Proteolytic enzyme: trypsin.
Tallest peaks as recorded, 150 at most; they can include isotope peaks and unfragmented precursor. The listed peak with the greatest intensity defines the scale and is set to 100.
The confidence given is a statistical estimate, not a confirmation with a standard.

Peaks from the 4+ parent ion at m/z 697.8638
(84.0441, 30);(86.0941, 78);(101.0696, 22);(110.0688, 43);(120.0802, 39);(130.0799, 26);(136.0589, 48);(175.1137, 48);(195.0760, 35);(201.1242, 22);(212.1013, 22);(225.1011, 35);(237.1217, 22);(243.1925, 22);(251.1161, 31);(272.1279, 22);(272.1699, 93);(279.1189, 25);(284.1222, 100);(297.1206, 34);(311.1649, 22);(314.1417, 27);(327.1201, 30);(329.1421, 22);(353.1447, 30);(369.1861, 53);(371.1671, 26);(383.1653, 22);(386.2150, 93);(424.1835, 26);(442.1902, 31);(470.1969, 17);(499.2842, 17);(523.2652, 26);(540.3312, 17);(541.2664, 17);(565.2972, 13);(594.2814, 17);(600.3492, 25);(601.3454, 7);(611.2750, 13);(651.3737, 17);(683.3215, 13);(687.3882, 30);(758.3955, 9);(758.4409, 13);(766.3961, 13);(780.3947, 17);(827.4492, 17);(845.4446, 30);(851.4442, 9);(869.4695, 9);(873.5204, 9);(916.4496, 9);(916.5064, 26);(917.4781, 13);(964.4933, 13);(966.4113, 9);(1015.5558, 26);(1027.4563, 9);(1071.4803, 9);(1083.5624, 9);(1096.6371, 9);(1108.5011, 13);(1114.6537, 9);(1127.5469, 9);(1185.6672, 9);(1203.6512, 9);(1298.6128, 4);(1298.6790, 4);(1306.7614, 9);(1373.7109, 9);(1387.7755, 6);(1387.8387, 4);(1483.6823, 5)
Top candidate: LLQANPFSSSSTPADSAVVASASTIPNR
Assignment confidence: 0.90
Alternative assignments: -
Modified residues: none
Chemical formula: C119H194N34O43
Monoisotopic mass: 2787.4039 Da
Precursor error: +8.0 ppm
Explained intensity: 46%
Backbone bonds with an ion: 13 of 27
Neutral mass: 2787.426 Da
Residues the ladder does not order: L1-N5, P6-A14, D15-S16, P26-N27
Fragment annotation:
mz,ion
175.11,y1
386.22,y3
499.28,y4
600.35,y5
687.39,y6
758.40,y7
845.44,y8
916.51,y9
1015.56,y10
1114.65,y11
1185.67,y12
1387.78,y14
540.33,b5
272.13,y2-NH3
369.19,y3-NH3
827.45,y8-H2O
1096.64,y11-H2O
766.40,b7-H2O
284.12,internal PAD
314.14,internal QAN
442.19,internal PADSA
541.27,internal PADSAV
84.04,Imm-Q-NH3
86.09,Imm-L/I
101.07,Imm-Q
120.08,Imm-F
601.35,y5 13C